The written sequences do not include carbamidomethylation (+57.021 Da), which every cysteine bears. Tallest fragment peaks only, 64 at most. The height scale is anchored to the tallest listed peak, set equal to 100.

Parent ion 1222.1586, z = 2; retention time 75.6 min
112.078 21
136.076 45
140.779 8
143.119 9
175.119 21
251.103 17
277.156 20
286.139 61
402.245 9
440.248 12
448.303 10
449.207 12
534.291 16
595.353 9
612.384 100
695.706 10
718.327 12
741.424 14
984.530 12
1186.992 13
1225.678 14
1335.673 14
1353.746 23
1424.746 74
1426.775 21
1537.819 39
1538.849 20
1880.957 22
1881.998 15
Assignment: GLDYISGTVIAEELQLEPIQVR (high)
PTMs: none | Molecular formula: C109H179N27O36 | Calculated mass: 2442.3006 Da | Error: +0.8 ppm | Matched intensity: 61% | Bonds covered: 9 of 21
Explained peaks: 175.119 y1, 402.245 y3, 612.384 y5, 741.424 y6, 1353.746 y11, 1424.746 y12, 1881.998 y17, 286.139 b3, 449.207 b4, 595.353 y5-NH3, 143.119 a2, 277.156 int. YI, 136.076 imm. Y

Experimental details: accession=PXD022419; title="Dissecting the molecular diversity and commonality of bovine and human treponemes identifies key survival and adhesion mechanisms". Sample details: organism: Treponema pedis; material: cell pellet. Digestion was done with trypsin. Note that the instrument was Q Exactive.